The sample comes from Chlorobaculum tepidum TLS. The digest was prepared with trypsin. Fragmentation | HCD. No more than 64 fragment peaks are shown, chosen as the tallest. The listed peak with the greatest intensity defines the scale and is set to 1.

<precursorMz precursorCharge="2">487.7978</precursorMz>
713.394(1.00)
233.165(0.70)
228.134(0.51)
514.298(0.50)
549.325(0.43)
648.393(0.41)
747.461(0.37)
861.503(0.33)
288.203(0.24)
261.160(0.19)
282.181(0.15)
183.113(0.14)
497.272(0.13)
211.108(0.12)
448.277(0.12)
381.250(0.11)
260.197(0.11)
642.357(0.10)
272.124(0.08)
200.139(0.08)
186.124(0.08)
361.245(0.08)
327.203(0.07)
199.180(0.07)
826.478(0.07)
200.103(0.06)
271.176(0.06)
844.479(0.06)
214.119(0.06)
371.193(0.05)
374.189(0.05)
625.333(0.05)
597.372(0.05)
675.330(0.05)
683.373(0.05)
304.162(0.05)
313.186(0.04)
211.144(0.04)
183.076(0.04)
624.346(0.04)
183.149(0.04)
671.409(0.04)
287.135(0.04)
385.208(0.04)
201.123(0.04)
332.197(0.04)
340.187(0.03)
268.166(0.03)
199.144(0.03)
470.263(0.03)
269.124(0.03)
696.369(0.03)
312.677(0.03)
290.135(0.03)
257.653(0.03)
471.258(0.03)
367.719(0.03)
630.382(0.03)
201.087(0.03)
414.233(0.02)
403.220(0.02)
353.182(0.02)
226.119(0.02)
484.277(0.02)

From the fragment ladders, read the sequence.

The 2+ precursor at m/z 487.7978 corresponds to a neutral mass of 973.581 Da.

y ions: C-terminus first, starting mass water plus a proton (19.018):
y2 260.197: +241.179 = a mass that would fit K + L/I
y3 361.245: +101.048 = T
y4 448.277: +87.032 = S
y5 549.325: +101.048 = T
y6 648.393: +99.068 = V
y7 747.461: +99.068 = V
y8 861.503: +114.042 = N
End of the y ladder to MH+: 113.09 = L/I

b ions, from the N-terminus, starting at a proton (1.007):
b2 228.134: +227.127 = a mass that would fit A + R, or L/I + N, or Q + V
b3 327.203: +99.069 = V

Putting the steps together: LNVVTST{241.179}. This is not a full sequence. Leu and Ile weigh the same, so both are written L.

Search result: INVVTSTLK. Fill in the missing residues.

The gap of 241.179 is LK, calculated 241.179.
Whole peptide: calculated 973.581 Da, measured 973.581.

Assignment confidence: near certain, 99%
Annotation:
mz,ion
200.14,a2+
211.11,b2-NH3+
228.13,b2+
260.20,y2+
272.12,int. TST-H2O
290.14,int. TST
313.19,int. NVV
327.20,b3+
361.25,y3+
403.22,int. TSTL
414.23,int. NVVT
448.28,y4+
549.33,y5+
630.38,y6-H2O+
648.39,y6+
747.46,y7+
844.48,y8-NH3+
861.50,y8+